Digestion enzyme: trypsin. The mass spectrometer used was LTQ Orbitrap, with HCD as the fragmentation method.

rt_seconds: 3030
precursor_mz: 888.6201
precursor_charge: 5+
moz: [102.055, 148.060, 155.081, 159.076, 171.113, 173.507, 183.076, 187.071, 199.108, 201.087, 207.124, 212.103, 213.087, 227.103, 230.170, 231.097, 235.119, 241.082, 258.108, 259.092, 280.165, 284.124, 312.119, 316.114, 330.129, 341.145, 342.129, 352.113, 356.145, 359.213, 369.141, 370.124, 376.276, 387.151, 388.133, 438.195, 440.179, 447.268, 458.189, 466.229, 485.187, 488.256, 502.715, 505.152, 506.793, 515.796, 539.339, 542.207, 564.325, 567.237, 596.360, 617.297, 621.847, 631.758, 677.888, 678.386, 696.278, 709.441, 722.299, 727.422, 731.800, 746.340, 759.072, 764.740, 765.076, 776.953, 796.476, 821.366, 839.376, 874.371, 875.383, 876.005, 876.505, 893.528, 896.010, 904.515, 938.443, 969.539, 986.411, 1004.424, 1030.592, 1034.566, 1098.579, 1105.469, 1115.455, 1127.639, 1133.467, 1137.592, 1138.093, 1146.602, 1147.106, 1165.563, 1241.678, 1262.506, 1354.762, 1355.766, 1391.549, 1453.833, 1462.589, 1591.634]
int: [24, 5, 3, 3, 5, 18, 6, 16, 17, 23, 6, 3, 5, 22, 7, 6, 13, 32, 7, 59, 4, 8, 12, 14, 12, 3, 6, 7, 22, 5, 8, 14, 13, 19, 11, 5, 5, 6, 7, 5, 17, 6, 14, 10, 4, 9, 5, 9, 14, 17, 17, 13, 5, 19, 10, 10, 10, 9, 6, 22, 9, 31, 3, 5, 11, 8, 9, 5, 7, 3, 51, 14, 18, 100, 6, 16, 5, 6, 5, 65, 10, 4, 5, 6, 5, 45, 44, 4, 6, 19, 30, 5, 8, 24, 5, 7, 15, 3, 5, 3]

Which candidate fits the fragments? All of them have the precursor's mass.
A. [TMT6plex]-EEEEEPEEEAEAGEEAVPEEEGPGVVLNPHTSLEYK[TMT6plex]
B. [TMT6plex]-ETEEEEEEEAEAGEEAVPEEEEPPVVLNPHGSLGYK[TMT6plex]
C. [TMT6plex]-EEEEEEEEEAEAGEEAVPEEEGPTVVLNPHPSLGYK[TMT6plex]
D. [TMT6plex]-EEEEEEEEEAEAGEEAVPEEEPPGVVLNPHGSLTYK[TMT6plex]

C. Matched b and y fragment ions: 8 for A, 7 for B, 32 for C and 17 for D.

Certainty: very high
Explained peaks: Imm-E at 102.055 | internal GP at 155.081 | internal GE-CO at 159.076 | internal AV at 171.113 | internal EA-H2O at 183.076 | internal GE at 187.071 | internal PT at 199.108 | internal EA at 201.087 | internal PH-CO at 207.124 | internal NP at 212.103 | internal PE at 227.103 | whole tag at 230.170 | internal EE-CO at 231.097 | internal PH at 235.119 | internal EE-H2O at 241.082 | internal EAG at 258.108 | internal EE at 259.092 | internal EGP at 284.124 | internal EEA-H2O at 312.119 | internal GEE at 316.114 | internal EEA at 330.129 | internal PEE at 356.145 | b1 at 359.213 | internal EEE-H2O at 370.124 | y1 at 376.276 | internal EAGE at 387.151 | internal EEE at 388.133 | y6++ at 447.268 | internal PEEE at 485.187 | b2 at 488.256 | y7-H2O++ at 506.793 | y7++ at 515.796 | y2 at 539.339 | internal PEEEG at 542.207 | y8++ at 564.325 | y3 at 596.360 | b3 at 617.297 | y10++ at 677.888 | y10++ M+1 at 678.386 | y4 at 709.441 | y11++ at 727.422 | b4 at 746.340 | y19+++ at 764.740 | y19+++ M+1 at 765.076 | y12++ at 776.953 | y5 at 796.476 | b5 at 875.383 | y14++ at 876.005 | y6-NH3 at 876.505 | y6 at 893.528 | y15-NH3++ at 896.010 | y15++ at 904.515 | b6-H2O at 986.411 | b6 at 1004.424 | y7 at 1030.592 | a7 at 1105.469 | b7-H2O at 1115.455 | y8 at 1127.639 | b7 at 1133.467 | y19-H2O++ at 1137.592 | y19-NH3++ at 1138.093 | y19++ at 1146.602 | y19++ M+1 at 1147.106 | y9 at 1241.678 | b8 at 1262.506 | y10 at 1354.762 | y10 M+1 at 1355.766 | b9 at 1391.549 | y11 at 1453.833 | b10 at 1462.589 | b11 at 1591.634